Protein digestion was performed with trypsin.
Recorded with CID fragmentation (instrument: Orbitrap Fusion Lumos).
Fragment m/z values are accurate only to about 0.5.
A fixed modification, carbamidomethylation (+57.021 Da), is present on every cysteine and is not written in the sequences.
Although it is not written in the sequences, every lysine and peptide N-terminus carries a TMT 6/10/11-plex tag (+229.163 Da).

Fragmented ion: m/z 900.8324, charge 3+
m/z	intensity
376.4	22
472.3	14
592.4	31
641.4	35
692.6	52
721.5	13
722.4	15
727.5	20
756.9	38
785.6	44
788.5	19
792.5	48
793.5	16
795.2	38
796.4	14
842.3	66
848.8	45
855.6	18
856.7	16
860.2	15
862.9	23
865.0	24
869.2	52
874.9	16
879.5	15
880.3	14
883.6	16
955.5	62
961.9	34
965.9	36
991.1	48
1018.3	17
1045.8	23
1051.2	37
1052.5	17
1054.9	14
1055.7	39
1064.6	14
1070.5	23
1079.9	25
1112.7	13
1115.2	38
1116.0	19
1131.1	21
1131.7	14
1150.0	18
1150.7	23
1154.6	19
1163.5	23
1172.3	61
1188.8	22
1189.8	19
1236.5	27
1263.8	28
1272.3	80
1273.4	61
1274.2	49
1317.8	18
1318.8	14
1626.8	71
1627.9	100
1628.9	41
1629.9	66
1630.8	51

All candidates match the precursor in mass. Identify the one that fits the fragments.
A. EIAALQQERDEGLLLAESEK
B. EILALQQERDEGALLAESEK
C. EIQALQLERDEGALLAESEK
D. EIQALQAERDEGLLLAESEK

Option A: EIAALQQERDEGLLLAESEK. The b and y ion matches total 22 for A, 12 for B, 13 for C and 20 for D.

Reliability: high, 99%
Peak identities:
ion	m/z
y_1	376.4
b_2	472.3
y_3	592.4
b_10++	692.6
y_4	721.5
b_5	727.5
b_11++	756.9
b_12++	785.6
y_5	792.5
y_5 isotope	793.5
y_12++	795.2
b_13++	842.3
b_6	855.6
b_15++	955.5
b_17++	1054.9
y_17++	1079.9
b_8	1112.7
y_18++	1115.2
y_8	1131.7
y_9	1188.8
y_9 isotope	1189.8
y_10	1317.8
y_10 isotope	1318.8